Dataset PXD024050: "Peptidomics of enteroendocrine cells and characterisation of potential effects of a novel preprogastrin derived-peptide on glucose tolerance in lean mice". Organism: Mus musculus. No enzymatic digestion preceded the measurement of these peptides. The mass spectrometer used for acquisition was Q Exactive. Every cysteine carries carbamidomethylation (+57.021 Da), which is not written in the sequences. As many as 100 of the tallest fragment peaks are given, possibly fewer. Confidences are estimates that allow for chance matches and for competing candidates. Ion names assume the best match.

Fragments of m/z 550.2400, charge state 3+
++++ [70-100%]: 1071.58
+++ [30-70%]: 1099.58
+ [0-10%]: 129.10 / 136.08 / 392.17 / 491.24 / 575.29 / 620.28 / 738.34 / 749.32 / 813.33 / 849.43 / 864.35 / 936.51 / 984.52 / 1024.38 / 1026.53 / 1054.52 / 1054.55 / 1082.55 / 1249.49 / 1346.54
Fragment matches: y3 (392.17) | y4 (491.24) | y5 (620.28) | y6 (749.32) | y7 (864.35) | y8 (1024.38) | y10 (1249.49) | y11 (1346.54)
Rank 1: SSKPPQCDEEVCGR (high, 90%)
Modified residues: only the fixed ones
Mass error: +0.0 ppm
Protein match: Prostamide/prostaglandin F synthase (Prxl2b, Q9DB60)
Protein's organism: Mus musculus
Residues whose order the peaks leave open: S1-K3, P5-Q6, C12-R14